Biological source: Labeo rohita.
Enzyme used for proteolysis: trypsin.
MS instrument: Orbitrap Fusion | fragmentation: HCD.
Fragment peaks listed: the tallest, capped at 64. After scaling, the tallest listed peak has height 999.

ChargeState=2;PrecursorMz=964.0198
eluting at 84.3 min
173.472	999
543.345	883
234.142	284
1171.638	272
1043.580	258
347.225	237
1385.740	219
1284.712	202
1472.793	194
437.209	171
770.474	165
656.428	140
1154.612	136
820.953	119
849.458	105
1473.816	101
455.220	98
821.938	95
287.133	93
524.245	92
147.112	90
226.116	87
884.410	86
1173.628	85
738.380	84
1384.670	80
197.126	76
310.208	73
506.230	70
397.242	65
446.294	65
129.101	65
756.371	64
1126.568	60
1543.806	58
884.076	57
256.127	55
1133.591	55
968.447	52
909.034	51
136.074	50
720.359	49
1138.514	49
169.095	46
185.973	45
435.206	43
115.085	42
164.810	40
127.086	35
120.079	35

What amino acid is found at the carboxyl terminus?
Lysine (K).

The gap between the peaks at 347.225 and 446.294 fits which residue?
The spacing of 99.069 matches valine (V), whose residue mass is 99.068.

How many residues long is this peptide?
19 residues.

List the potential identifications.
TGAGPASTLQC[Carbamidomethyl]LNLPVLSK 99%

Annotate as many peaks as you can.
129.10 y1-H2O | 147.11 y1 | 169.10 int(PA) | 197.13 int(PV) | 226.12 int(AGP) | 234.14 y2 | 256.13 int(PAS) | 287.13 b4 | 310.21 int(LPV) | 347.23 y3 | 397.24 int(PVLS) | 437.21 b6-H2O | 446.29 y4 | 455.22 b6 | 524.25 b7-H2O | 543.35 y5 | 656.43 y6 | 738.38 b9-H2O | 770.47 y7 | 820.95 y15++ | 849.46 y16++ | 1043.58 y9 | 1154.61 y10-NH3 | 1171.64 y10 | 1284.71 y11 | 1384.67 b14 | 1472.79 y13

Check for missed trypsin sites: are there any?
No missed sites.